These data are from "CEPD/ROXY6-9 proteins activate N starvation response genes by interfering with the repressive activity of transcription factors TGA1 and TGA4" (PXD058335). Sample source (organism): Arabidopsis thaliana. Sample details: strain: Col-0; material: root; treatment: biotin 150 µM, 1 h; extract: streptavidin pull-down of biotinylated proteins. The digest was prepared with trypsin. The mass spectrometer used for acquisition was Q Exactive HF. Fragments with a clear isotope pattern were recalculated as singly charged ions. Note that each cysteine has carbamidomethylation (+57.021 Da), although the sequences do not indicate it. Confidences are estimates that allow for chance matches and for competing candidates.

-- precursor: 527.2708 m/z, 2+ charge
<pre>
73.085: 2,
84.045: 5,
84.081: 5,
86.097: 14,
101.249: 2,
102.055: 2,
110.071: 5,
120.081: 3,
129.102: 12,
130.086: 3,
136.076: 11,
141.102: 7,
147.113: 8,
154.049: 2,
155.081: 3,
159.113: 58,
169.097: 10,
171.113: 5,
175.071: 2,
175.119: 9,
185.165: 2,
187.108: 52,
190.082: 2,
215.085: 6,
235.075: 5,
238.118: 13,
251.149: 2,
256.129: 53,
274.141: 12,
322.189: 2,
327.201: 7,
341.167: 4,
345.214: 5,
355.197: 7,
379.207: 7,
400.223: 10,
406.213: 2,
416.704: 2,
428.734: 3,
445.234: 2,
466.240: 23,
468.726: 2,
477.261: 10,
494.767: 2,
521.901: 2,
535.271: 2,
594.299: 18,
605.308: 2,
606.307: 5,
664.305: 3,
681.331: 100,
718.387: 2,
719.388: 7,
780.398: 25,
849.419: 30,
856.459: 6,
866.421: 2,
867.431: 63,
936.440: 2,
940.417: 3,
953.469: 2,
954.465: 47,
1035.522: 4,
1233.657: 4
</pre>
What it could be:
  VSSVSQSGFR | 99%
Modified residues: none; Molecular formula: C44H72N14O16; Precursor error: +1.9 ppm; Matched intensity: 73%; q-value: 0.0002; Neutral mass: 1052.527 Da; Order not shown by the fragments: none
What each peak is: 84.05 is imm(Q-NH3) | 120.08 is imm(F) | 159.11 is a2 | 169.10 is b2-H2O | 175.07 is int SS | 175.12 is y1 | 187.11 is b2 | 256.13 is b3-H2O | 274.14 is b3 | 322.19 is y2 | 341.17 is y6²⁺ | 355.20 is b4-H2O | 379.21 is y3 | 466.24 is y4 | 468.73 is y9-H2O²⁺ | 594.30 is y5 | 664.31 is y6-NH3 | 681.33 is y6 | 780.40 is y7 | 849.42 is y8-H2O | 867.43 is y8 | 954.47 is y9